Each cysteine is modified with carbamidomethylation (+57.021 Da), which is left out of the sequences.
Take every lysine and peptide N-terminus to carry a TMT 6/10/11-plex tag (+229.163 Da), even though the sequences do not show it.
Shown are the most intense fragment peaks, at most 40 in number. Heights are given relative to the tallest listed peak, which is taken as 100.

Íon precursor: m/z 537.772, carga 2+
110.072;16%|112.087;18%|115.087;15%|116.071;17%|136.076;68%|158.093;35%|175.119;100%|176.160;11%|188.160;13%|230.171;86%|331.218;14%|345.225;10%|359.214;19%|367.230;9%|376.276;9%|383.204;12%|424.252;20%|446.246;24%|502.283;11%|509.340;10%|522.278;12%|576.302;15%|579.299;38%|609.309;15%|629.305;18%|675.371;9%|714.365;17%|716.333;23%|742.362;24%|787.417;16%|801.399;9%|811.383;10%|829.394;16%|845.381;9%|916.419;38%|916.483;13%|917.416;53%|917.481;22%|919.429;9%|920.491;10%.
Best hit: EYGYSAR
ID confidence: 0.99
Not ruled out: none in contention
Calculated monoisotopic mass: 1073.5345 Da
Bond coverage: 6 of 6
Identified fragments: 175.119: y(1), 230.171: whole tag, 136.076: Y immonium, 579.299: b(3), 158.093: y(1)-NH3, 742.362: b(4), 716.333: y(6), 359.214: b(1), 112.087: R-NH3 immonium, 714.365: a(4), 829.394: b(5), 331.218: a(1), 522.278: b(2), 811.383: b(5)-H2O, 801.399: a(5)

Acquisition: Organism: Saccharomyces cerevisiae. Sample details: strain: BY4743 (diploid); material: isolated nuclei. Cleaved with trypsin. Spectra from Q Exactive.